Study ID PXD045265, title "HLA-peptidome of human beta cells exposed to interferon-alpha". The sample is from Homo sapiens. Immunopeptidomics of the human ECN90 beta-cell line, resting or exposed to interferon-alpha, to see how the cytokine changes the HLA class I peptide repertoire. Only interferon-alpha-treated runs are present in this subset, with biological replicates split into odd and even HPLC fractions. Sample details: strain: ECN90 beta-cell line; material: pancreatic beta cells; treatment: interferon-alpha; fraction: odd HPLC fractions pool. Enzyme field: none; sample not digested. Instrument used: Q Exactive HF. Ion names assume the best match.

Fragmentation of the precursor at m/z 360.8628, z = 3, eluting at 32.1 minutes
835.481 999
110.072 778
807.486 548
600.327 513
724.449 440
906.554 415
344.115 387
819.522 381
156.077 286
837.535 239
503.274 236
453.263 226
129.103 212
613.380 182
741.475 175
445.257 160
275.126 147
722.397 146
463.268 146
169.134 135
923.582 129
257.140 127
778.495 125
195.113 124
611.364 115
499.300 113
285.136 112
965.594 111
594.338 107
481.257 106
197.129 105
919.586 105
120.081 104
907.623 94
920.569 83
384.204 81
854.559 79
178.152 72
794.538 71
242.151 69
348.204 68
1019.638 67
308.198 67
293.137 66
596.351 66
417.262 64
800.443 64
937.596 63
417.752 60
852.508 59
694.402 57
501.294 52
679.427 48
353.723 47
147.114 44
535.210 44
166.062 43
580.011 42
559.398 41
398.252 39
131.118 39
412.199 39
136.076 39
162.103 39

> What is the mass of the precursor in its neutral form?
Multiplying (m/z − 1.00728) by 3 gives a neutral mass of 1079.567 Da.

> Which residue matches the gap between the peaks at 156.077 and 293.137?
It works out to 137.060, which fits histidine (H) (residue mass 137.059).

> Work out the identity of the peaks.
y1 +H = 156.077, y2 +H = 293.137, y4 +PI = 503.274, y5 +P = 600.327, b2 +PV = 197.129, b4 +FH = 481.257, y2-H2O = 275.126, a2 = 169.134, a4 = 453.263, int PPI = 308.198, int PIH = 348.204, int VFH = 384.204, int HPPI = 445.257, immonium H = 110.072, immonium F = 120.081

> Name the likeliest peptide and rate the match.
PVFHPPIHH
Certainty: almost certain, 99%

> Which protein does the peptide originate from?
Probable JmjC domain-containing histone demethylation protein 2C (JMJD1C, Q15652), residues 1207 to 1215.

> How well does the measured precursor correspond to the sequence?
The error is +0.1 ppm, given a calculated m/z of 360.8628.

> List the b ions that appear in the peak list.
b2 and b4.

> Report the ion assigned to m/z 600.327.
Peak at m/z 600.327, assigned y5: the last 5 residues (PPIHH), charge 1+.